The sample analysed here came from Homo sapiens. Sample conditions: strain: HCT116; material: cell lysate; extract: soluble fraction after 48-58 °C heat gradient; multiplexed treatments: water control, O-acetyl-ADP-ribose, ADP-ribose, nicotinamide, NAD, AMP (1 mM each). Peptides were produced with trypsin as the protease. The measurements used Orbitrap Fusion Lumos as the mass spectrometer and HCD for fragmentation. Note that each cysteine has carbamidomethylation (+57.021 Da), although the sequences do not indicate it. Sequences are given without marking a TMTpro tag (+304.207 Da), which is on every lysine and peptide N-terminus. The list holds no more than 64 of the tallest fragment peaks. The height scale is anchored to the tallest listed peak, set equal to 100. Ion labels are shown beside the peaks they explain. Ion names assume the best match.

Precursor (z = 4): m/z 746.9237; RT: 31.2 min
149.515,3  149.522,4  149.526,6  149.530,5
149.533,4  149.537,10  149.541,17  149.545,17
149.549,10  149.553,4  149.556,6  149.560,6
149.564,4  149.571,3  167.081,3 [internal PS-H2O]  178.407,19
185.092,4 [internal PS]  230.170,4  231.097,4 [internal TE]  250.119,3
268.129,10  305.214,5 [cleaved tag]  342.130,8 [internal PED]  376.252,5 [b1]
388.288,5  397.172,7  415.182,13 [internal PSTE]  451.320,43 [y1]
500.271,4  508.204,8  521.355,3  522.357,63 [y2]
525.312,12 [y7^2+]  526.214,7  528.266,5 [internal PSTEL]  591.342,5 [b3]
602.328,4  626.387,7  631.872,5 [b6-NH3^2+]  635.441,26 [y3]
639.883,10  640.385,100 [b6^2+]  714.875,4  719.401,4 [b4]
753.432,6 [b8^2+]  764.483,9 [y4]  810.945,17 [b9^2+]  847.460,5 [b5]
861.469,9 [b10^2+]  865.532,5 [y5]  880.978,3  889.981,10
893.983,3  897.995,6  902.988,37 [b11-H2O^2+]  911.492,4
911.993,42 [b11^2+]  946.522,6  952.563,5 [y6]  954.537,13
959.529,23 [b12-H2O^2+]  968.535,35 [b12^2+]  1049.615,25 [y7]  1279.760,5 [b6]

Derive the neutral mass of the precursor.
2983.666 Da, found by subtracting 1.00728 from the m/z and multiplying the difference by 4.

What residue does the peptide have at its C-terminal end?
It is lysine (K).

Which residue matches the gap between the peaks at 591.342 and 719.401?
Here the gap is 128.059, a match for glutamine (Q) with its residue mass of 128.059.

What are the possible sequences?
ASQQQKPEDTTIPSTELAK
Match probability: 0.99

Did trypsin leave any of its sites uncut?
Zero missed sites.

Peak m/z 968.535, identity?
m/z 968.535, ion b12^2+, the first 12 residues (ASQQQKPEDTTI), charge 2+.

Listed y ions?
y1, y2, y3, y4, y5, y6 and y7.

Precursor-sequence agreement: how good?
Taking 746.9235 as the calculated m/z, the error equals +0.3 ppm.